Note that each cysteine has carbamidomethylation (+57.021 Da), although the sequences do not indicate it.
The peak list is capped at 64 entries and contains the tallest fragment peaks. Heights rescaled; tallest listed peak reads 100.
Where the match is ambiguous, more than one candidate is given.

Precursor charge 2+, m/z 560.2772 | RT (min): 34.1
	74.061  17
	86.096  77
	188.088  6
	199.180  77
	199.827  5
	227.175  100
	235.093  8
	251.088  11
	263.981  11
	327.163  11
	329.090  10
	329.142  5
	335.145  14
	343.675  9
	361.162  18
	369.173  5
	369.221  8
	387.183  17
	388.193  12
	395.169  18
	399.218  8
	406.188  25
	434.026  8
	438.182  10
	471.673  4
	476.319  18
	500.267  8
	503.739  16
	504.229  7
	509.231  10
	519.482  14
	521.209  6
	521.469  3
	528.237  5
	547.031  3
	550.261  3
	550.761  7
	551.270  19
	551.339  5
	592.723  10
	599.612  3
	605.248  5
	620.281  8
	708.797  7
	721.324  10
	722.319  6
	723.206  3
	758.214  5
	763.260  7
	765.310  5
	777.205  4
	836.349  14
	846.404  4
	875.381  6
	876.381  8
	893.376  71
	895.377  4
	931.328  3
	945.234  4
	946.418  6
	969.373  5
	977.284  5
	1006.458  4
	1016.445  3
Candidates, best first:
* LIGDTVDACR: 99%
Formula: C45H78N14O17S; Matched intensity: 63%; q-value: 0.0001; Taxon: Haloferax mediterranei; Measured neutral mass: 1118.540 Da
Peak labels: T immonium (74.06), L/I immonium (86.10), a2 (199.18), b2 (227.18), y2 (335.15), y6(2+) (361.16), int. IGDT (387.18), b4 (399.22), y3 (406.19), y8-18(2+) (438.18), b5 (500.27), y9(2+) (503.74), y4 (521.21), precursor-18(2+) (551.27), y5 (620.28), y6 (721.32), y7 (836.35), y8-18 (875.38), y8 (893.38), y9 (1006.46)

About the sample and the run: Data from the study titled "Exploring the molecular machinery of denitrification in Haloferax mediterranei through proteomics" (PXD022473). Sampled organism(s): Haloferax mediterranei ATCC 33500. Digestion protease: trypsin. Tandem mass spectra were obtained by CID.